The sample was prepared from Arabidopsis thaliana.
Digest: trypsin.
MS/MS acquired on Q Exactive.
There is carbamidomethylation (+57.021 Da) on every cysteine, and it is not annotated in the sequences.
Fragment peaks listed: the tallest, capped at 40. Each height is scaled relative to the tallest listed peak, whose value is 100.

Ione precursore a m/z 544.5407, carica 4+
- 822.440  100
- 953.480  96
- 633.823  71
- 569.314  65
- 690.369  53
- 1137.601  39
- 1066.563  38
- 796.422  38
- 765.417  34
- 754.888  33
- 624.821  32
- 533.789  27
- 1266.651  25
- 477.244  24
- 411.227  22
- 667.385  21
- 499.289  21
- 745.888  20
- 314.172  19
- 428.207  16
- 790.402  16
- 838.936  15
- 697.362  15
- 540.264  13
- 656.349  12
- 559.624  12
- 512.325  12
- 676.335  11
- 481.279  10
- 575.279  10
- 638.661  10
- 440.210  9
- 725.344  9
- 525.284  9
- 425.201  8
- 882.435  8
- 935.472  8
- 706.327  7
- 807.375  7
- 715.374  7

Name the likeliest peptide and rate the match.
VKPSSPAELEALMGPKEYTK
P(correct): 99%

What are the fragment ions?
314.172 (int. AEL), 411.227 (y3), 477.244 (y8^2+), 481.279 (b5-H2O), 499.289 (b5), 533.789 (y9^2+), 540.264 (y4), 559.624 (y15^3+), 624.821 (y11-H2O^2+), 633.823 (y11^2+), 667.385 (b7), 690.369 (y12^2+), 697.362 (b14-NH3^2+), 745.888 (b15-NH3^2+), 754.888 (y13^2+), 765.417 (y6), 790.402 (y14^2+), 796.422 (b8), 822.440 (y7), 838.936 (y15^2+), 935.472 (y8-H2O), 953.480 (y8), 1066.563 (y9), 1137.601 (y10), 1266.651 (y11)